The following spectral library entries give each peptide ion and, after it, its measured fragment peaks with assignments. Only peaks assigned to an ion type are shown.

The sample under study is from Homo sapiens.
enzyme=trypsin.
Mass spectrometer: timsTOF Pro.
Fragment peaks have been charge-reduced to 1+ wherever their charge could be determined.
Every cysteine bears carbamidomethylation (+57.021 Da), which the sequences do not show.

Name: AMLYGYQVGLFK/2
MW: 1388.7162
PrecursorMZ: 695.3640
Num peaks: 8
316.165 9 b3
464.288 9 y4
563.354 22 y5
691.414 35 y6
854.484 17 y7
911.502 100 y8
1074.575 21 y9
1187.667 7 y10
How sure: almost certain

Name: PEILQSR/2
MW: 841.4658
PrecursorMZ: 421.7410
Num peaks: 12
227.102 4 b2
262.150 7 y2
340.182 19 b3
390.208 6 y3
453.270 16 b4
486.262 9 y4-NH3
503.294 100 y4
563.314 5 b5-H2O
581.331 3 b5
599.346 4 y5-NH3
616.377 51 y5
842.474 81 parent
How sure: highly likely

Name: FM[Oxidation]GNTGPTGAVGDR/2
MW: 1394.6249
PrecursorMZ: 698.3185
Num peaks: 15
347.168 36 y3
446.234 15 y4
465.736 16 y10++
517.273 22 y5
567.226 20 b5
574.305 27 y6
606.236 17 b6-H2O
624.250 28 b6
624.779 16 y13++
772.396 96 y8
829.414 100 y9
930.469 74 y10
1044.526 17 y11
1084.502 20 y12-NH3
1101.538 61 y12
How sure: almost certain